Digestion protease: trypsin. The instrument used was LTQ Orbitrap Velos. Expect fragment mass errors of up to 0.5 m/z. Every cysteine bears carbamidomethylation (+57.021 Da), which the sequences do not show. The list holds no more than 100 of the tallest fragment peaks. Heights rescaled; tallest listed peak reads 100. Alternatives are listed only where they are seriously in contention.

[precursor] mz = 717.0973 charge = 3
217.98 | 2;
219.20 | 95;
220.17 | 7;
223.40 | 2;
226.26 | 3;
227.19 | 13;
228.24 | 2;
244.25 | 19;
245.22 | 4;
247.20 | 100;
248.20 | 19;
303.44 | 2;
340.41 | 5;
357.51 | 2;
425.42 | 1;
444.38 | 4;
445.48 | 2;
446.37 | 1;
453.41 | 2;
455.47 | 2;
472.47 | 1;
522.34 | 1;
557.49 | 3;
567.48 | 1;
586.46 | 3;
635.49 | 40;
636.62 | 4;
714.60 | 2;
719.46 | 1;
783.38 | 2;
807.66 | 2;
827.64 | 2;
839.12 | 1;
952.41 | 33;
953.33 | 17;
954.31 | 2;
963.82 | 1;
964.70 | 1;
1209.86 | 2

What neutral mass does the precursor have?
2148.270 Da. Working: subtract the proton mass 1.00728 from the m/z, then multiply by 3.

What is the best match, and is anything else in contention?
FVPELINFLLGVLHISLPK
Probability correct: 0.99

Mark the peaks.
219.20 a2, 226.26 y2-18, 227.19 y2-17, 244.25 y2, 247.20 b2, 340.41 y3-17, 444.38 y4, 557.49 y5, 586.46 b5, 635.49 y17^3+, 807.66 y7, 952.41 y17^2+

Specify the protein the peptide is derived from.
NOP14 nucleolar protein (NOP14, A0A8V0Z2J9), residues 629 to 647.